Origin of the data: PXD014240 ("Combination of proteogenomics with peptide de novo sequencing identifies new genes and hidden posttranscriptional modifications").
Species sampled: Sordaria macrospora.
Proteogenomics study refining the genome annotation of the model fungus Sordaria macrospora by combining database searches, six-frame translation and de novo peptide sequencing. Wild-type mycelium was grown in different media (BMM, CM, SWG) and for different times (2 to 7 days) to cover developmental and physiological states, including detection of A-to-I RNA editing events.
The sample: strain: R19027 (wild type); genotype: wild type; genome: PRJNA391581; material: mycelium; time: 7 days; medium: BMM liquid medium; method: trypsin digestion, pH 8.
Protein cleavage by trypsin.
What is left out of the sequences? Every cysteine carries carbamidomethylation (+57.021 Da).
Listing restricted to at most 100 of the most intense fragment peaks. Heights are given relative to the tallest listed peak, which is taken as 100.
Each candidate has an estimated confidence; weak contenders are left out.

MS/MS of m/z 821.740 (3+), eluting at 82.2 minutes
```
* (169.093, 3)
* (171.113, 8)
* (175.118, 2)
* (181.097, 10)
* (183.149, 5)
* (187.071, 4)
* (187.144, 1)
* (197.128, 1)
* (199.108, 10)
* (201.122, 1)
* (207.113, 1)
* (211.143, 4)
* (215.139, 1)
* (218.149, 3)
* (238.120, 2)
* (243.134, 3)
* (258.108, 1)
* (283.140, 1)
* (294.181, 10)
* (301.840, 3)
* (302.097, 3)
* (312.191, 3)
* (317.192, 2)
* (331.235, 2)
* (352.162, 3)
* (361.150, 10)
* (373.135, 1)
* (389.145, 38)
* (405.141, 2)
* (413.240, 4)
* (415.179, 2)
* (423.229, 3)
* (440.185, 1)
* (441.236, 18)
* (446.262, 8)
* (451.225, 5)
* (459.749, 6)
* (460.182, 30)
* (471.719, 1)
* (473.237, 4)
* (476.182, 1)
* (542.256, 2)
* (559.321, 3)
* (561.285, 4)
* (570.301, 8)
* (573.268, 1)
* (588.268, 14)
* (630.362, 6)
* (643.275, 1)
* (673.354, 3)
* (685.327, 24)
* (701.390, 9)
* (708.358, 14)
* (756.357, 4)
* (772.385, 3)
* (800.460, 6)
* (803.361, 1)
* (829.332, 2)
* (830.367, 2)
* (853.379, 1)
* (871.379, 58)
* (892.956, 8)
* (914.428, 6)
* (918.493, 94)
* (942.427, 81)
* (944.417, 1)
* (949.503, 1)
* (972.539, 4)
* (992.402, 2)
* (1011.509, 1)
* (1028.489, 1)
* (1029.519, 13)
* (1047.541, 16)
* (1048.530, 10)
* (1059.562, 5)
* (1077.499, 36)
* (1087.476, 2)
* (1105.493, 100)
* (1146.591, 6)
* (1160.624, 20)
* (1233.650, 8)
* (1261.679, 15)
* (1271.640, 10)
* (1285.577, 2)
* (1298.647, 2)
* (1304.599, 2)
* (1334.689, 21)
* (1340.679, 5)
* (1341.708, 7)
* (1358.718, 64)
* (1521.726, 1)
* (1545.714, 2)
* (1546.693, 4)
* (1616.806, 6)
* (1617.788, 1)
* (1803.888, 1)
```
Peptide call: GGRDAIDADAYPTLEPLFDDIAK - very high
Modifications: none | Chemical formula: C109H167N27O38 | Monoisotopic mass: 2462.1965 Da | Matched intensity: 74% | Bonds covered: 15 of 22 | Organism: Sordaria macrospora | Residues the ladder does not order: G1-I6, P16-L17, A22-K23
Interpreted peaks:
mz,ion
171.113,internal PT-CO
181.097,internal PT-H2O
183.149,internal PL-CO
187.071,internal DA
187.144,internal TL-CO
197.128,internal TL-H2O
199.108,internal PT
201.122,y2-NH3
211.143,internal PL
215.139,internal TL
218.149,y2
243.134,internal LE
258.108,internal ADA
294.181,internal PTL-H2O
302.097,internal DAD
312.191,internal PTL
331.235,y3
373.135,internal DADA
440.185,b5-NH3
441.236,internal PTLE
446.262,y4
459.749,y8 2+
471.719,b10 2+
473.237,internal PLFD
561.285,y5
570.301,b6
588.268,internal PLFDD
685.327,b7
708.358,y6
756.357,b8
853.379,b9-H2O
871.379,b9
914.428,a10
918.493,y8
942.427,b10
1029.519,y9-H2O
1047.541,y9
1077.499,a11
1087.476,b11-H2O
1105.493,b11
1160.624,y10
1261.679,y11
1285.577,b13-H2O
1341.708,y12-NH3
1358.718,y12
1545.714,b15